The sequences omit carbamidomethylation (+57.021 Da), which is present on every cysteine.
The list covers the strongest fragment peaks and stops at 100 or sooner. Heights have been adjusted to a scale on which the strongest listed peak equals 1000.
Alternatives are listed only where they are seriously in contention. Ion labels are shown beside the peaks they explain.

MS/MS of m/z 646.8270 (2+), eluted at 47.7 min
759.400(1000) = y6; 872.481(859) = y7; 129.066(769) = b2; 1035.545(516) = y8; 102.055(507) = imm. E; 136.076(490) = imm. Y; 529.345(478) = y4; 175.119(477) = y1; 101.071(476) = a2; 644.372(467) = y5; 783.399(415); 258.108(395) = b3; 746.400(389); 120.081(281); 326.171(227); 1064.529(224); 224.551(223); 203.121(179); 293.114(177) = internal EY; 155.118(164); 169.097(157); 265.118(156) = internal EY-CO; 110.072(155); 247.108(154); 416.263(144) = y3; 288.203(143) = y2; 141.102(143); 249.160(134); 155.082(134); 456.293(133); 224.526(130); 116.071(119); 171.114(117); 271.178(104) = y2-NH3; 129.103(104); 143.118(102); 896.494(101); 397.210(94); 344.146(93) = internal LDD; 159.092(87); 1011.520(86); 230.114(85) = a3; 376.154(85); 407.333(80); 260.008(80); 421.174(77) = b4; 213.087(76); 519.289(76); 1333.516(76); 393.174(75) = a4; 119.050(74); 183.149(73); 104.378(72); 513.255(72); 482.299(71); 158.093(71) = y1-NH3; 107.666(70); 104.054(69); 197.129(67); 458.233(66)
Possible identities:
1. GAEYLDDLQLR: confident
Modified residues: none
Chemical formula: C56H89N15O20
Monoisotopic mass: 1291.6408 Da
Error: -1.1 ppm
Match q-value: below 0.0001
Protein: Transcriptional regulator (OGH68_15775, A0ABY6I717)
Taxon: Streptomyces peucetius
Observed mass: 1291.639 Da
Residues whose order the peaks leave open: G1-A2

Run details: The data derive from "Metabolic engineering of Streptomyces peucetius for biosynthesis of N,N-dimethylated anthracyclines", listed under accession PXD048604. The sample material stems from Streptomyces peucetius subsp. caesius. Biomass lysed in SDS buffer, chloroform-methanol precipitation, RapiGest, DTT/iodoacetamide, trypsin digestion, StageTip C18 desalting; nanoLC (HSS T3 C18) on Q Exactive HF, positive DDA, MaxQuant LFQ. Proteins were cut into peptides with trypsin. The peptide ions were fragmented by HCD; the mass spectrometer was Q Exactive HF.